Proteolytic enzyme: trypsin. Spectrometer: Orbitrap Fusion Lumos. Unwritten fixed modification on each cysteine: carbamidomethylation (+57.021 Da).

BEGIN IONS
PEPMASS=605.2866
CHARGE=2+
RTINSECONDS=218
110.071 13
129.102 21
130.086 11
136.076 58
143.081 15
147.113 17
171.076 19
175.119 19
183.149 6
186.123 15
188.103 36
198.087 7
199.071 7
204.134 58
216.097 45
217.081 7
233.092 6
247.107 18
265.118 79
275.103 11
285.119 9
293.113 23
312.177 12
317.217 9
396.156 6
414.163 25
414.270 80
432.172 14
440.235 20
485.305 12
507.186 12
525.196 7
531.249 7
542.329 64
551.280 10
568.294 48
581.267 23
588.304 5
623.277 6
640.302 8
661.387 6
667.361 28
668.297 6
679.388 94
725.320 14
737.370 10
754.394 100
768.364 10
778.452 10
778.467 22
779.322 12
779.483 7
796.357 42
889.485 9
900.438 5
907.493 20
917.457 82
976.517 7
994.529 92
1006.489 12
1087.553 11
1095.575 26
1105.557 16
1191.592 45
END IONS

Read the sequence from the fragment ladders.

With a charge of 2+, the precursor at m/z 605.2866 amounts to 1208.559 Da as a neutral molecule.

From the C-terminus, the y series, with water plus one proton (19.018) as its origin:
y1 175.119: +156.101 = R
y2 312.177: +137.058 = H
y3 440.235: +128.058 = Q
y4 568.294: +128.059 = Q
y5 667.361: +99.067 = V
y6 754.394: +87.033 = S
y7 917.457: +163.063 = Y
Taking the last y ion from MH+ leaves 292.11 = a gap that fits E + Y (order open)

These singly charged ions give only part of the sequence: [292.11]YSVQQHR.

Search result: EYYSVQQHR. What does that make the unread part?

292.11 = EY (calculated 292.106)
Whole peptide: calculated 1208.557 Da, measured 1208.559.

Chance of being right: 0.99
Peak identities:
m/z 175.119: y1
m/z 312.177: y2
m/z 440.235: y3
m/z 568.294: y4
m/z 667.361: y5
m/z 754.394: y6
m/z 917.457: y7
m/z 293.113: b2
m/z 737.370: y6-NH3
m/z 900.438: y7-NH3
m/z 275.103: b2-H2O
m/z 525.196: b4-H2O
m/z 265.118: a2
m/z 396.156: YYS-H2O internal
m/z 414.163: YYS internal
m/z 110.071: imm. H
m/z 136.076: imm. Y